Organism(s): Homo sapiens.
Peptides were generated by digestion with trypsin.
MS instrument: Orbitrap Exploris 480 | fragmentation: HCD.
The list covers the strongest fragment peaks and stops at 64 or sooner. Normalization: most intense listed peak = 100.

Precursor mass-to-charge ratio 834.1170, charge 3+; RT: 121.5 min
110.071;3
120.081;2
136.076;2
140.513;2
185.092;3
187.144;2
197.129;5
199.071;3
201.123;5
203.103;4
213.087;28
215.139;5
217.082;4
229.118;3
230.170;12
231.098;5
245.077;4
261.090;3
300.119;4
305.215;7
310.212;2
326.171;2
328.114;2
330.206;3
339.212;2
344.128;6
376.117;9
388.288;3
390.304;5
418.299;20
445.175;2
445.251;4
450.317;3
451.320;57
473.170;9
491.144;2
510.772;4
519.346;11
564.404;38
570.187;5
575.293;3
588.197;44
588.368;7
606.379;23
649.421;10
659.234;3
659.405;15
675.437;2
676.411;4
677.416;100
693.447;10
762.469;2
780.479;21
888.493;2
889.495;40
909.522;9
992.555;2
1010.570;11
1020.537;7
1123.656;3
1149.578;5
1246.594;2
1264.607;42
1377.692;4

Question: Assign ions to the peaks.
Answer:
y1 +K(tmtpro): 451.320
y2 +I: 564.404
y3 +E: 693.447
y4 +S: 780.479
y5 +E: 909.522
y6 +T: 1010.570
y7 +L: 1123.656
b1 +(tmtpro)-I: 418.299
b2 +T: 519.346
b3 +S: 606.379
b4 +A: 677.416
b6 +PD: 889.495
b7 +M: 1020.537
b8 +E: 1149.578
b9 +D: 1264.607
b10 +I: 1377.692
y3-H2O: 675.437
y4-H2O: 762.469
y6-H2O: 992.555
b3-H2O: 588.368
b4-H2O: 659.405
b9-H2O: 1246.594
a1: 390.304
a4: 649.421
int PD-CO: 185.092
int LT-CO: 187.144
int LT-H2O: 197.129
int ES-H2O: 199.071
int DI-CO: 201.123
int TE-CO: 203.103
int PD: 213.087
int LT: 215.139
int ES: 217.082
int DI: 229.118
int TE: 231.098
int ED: 245.077
int ME: 261.090
int PDM: 344.128
int DME: 376.117
int PDME: 473.170
int DMED: 491.144
int PDMED: 588.197
intact tag: 305.215

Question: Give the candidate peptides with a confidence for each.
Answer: (tmtpro)-ITSAPDMEDILTESEIK(tmtpro)
Match probability: 0.99
Also possible: nothing close